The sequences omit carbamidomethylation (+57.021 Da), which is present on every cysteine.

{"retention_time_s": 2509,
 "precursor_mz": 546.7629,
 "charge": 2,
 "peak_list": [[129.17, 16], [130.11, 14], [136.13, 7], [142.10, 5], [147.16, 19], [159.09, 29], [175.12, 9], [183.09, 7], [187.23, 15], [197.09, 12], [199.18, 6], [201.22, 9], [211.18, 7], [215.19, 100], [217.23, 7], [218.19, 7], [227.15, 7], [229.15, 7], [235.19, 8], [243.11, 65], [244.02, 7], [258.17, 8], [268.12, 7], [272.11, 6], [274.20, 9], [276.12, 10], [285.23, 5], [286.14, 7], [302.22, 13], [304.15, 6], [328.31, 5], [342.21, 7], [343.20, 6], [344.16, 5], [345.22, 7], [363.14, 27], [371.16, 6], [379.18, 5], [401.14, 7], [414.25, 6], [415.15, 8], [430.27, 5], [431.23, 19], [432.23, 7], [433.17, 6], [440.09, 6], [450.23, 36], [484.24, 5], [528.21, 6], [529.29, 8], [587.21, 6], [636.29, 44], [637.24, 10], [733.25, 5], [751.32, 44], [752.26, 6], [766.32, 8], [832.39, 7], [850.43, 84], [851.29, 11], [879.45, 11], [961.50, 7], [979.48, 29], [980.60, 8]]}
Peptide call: LEVDWSSEK
Estimated probability: 99%
Other possibilities: none
Calculated monoisotopic mass: 1091.5135 Da
Error: -2.1 ppm
Intensity explained: 64%
Cleavages seen: 8 of 8
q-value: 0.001
Protein's organism: Homo sapiens
Precursor neutral mass: 1091.511 Da
Peptide ends: one end was not made by the enzyme
Order taken from the database: none
Fragment assignments: 129.17 y1-H2O, 147.16 y1, 159.09 imm W, 215.19 a2, 243.11 b2, 258.17 y2-H2O, 276.12 y2, 342.21 b3, 345.22 y3-H2O, 363.14 y3, 450.23 y4, 636.29 y5, 637.24 y5 isotope, 733.25 y6-H2O, 751.32 y6, 752.26 y6 isotope, 832.39 y7-H2O, 850.43 y7, 851.29 y7 isotope, 961.50 y8-H2O, 979.48 y8, 980.60 y8 isotope

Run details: Material from Homo sapiens was analysed. Sample details: run type: fraction series; strain: HCCLM3; material: cultured cells; health: hepatocellular carcinoma; medium: DMEM with 10% fetal bovine serum; extract: whole-cell lysate tryptic peptides, high-pH reversed-phase fractionated; fraction: 1. Digested with trypsin. The fragmentation method was HCD, and the measurements were made on Q Exactive HF. Fragments were measured at unit resolution, so match them within 0.5 m/z.